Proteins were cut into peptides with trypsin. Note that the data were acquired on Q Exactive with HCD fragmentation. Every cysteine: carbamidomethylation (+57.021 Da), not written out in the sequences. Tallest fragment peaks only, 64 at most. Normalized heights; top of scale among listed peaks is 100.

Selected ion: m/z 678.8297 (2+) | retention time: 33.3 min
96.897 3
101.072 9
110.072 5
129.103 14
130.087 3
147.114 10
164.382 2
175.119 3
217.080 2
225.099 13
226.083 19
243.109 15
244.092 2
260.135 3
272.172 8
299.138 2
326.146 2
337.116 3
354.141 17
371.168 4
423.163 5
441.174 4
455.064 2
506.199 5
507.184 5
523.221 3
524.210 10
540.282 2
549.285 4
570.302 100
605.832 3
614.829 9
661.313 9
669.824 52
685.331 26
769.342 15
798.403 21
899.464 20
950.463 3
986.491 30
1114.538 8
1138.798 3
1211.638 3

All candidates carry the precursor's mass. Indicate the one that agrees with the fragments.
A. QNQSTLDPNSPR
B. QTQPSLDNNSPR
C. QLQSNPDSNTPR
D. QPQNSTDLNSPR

The answer is A.

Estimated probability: 99%
Peak labels: 101.072 (a1) | 175.119 (y1) | 225.099 (b2-H2O) | 226.083 (b2-NH3) | 243.109 (b2) | 272.172 (y2) | 354.141 (b3-NH3) | 371.168 (b3) | 441.174 (b4-NH3) | 570.302 (y5) | 669.824 (precursor-H2O^2+) | 685.331 (y6) | 769.342 (b7-H2O) | 798.403 (y7) | 899.464 (y8) | 986.491 (y9) | 1114.538 (y10)